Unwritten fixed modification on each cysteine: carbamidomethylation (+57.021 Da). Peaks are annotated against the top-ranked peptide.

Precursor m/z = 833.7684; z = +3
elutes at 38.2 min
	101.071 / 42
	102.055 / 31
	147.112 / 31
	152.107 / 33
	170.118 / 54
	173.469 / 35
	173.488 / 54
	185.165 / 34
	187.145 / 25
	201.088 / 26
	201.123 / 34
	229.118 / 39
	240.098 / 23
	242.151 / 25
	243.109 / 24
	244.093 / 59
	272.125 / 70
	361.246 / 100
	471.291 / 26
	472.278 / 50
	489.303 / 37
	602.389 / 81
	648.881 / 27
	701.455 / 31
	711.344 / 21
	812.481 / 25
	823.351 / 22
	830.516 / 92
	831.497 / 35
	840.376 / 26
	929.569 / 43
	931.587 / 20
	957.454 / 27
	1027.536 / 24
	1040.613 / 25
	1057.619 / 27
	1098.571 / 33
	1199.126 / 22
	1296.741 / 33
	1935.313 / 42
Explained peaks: 147.112 -> y1 | 361.246 -> y2 | 489.303 -> y3 | 602.389 -> y4 | 701.455 -> y5 | 929.569 -> y7 | 1057.619 -> y8 | 201.088 -> b2 | 272.125 -> b3 | 957.454 -> b9 | 471.291 -> y3-H2O | 472.278 -> y3-NH3 | 812.481 -> y6-H2O | 840.376 -> b8-H2O | 102.055 -> a1 | 201.123 -> EV-CO internal | 229.118 -> EV internal | 242.151 -> LQ internal | 244.093 -> NE internal | 101.071 -> immonium Q
Candidate sequences:
#1 EAALTNEEVGADLEQVEVLQK[hydroxyisobutyryl]K (prob. 0.40)
#2 none of these (prob. 0.60)
Measured neutral mass: 2498.283 Da

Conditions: The origin of the sample is Mus musculus. The enzyme used for digestion was trypsin. How were the spectra acquired? On Q Exactive Plus, using HCD.